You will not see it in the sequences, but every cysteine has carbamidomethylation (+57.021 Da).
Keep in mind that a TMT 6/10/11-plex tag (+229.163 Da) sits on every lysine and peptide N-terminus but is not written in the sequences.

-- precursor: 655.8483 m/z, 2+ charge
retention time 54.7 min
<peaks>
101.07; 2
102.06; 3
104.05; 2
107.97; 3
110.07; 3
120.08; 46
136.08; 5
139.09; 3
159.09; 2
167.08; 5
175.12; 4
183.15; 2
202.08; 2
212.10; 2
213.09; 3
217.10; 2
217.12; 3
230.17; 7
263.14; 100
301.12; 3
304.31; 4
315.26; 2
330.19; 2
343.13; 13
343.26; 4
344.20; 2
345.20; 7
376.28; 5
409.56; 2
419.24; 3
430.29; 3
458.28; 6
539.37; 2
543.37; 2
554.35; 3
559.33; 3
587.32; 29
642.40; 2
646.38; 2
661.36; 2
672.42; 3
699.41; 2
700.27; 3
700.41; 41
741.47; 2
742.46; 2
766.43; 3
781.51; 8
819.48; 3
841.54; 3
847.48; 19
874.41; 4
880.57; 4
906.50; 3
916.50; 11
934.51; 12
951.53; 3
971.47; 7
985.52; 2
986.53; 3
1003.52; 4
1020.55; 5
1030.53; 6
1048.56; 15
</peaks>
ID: DLELFSNPF (0.99)
Molecular formula: C59[13C]4H92N11[15N]O18
Precursor error: +4.8 ppm
Explained intensity: 69%
Bonds covered: 7 of 8
Protein match: RCG25289 (Epm2aip1, A6I3J2)
Residues: 485-493
Taxon: Rattus norvegicus
What each peak is: {"102.06": "imm. E", "120.08": "imm. F", "202.08": "internal SN", "212.10": "internal NP", "230.17": "cleaved tag", "263.14": "y2", "345.20": "b1", "430.29": "a2", "458.28": "b2", "559.33": "a3", "587.32": "b3", "672.42": "a4", "700.41": "b4", "819.48": "a5", "847.48": "b5", "916.50": "b6-H2O", "934.51": "b6", "1020.55": "a7", "1030.53": "b7-H2O", "1048.56": "b7"}

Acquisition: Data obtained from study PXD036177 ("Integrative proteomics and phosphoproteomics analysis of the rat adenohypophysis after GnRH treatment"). Biological source: Rattus norvegicus. Conditions of this sample: material: adenohypophysis; multiplexed conditions: negative control and GnRH (gonadorelin) treated. The protein sample was treated with trypsin for digestion. Recorded with HCD fragmentation (instrument: Q Exactive HF).